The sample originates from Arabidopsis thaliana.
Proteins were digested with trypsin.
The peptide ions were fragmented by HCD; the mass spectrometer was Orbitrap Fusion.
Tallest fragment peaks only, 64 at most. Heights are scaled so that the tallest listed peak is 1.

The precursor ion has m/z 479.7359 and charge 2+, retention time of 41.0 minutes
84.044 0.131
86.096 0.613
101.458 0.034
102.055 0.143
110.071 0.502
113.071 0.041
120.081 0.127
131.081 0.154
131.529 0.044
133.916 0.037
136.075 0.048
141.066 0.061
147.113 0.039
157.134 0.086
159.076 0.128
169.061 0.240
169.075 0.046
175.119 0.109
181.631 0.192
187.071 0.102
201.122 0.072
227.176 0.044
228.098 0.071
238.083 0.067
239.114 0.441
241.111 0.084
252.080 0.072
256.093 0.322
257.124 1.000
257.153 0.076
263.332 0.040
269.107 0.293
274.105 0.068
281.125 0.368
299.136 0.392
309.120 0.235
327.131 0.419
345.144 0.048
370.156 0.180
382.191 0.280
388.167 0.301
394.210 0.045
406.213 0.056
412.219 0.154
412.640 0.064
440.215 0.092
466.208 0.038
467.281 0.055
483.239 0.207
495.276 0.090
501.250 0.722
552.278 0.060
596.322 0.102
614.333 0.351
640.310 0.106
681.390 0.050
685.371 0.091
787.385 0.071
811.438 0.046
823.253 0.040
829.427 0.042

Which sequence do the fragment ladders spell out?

From precursor m/z 479.7359 and charge 2+, the neutral mass comes to 957.457 Da.

y series from the C-terminal end, starting value H2O + H+ (19.018):
y2 257.124: +238.106 = a gap (could be H + T, in either order)
y3 388.167: +131.043 = M
y4 501.250: +113.083 = L/I
y5 614.333: +113.083 = L/I
y6 685.371: +71.038 = A
y8 829.427: +144.056 = a gap (could be G + S, in either order)
Delta mass, final y ion to intact peptide (MH+): 129.04 = E

The b series is read from the N-terminus and starts from a proton (1.007):
b ion 187.071: +186.064 = a gap (could be W, or A + D, or E + G, in either order)
b ion 274.105: +87.034 = S
b ion 345.144: +71.039 = A

b 187.071 plus y 829.427 differs from the neutral mass plus two protons by 57.03 = G

Together the steps give EGSALLM{238.106}, with each open stretch written as its mass. L = Leu or Ile.

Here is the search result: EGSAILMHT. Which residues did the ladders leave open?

The gap of 238.106 is HT, calculated 238.107.
Its calculated mass is 957.459 Da, and the precursor gives 957.457.

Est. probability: 99%
What each peak is: 84.044 -> imm(E-H2O), 86.096 -> imm(L/I), 102.055 -> a1, 110.071 -> imm(H), 159.076 -> a2, 169.061 -> b2-H2O, 187.071 -> b2, 227.176 -> internal-IL, 239.114 -> y2-H2O, 241.111 -> internal-MH-CO, 256.093 -> b3-H2O, 257.124 -> y2, 269.107 -> internal-MH, 274.105 -> b3, 327.131 -> b4-H2O, 345.144 -> b4, 370.156 -> y3-H2O, 382.191 -> internal-LMH, 388.167 -> y3, 406.213 -> y8-H2O++, 440.215 -> b5-H2O, 483.239 -> y4-H2O, 495.276 -> internal-ILMH, 501.250 -> y4, 596.322 -> y5-H2O, 614.333 -> y5, 685.371 -> y6, 829.427 -> y8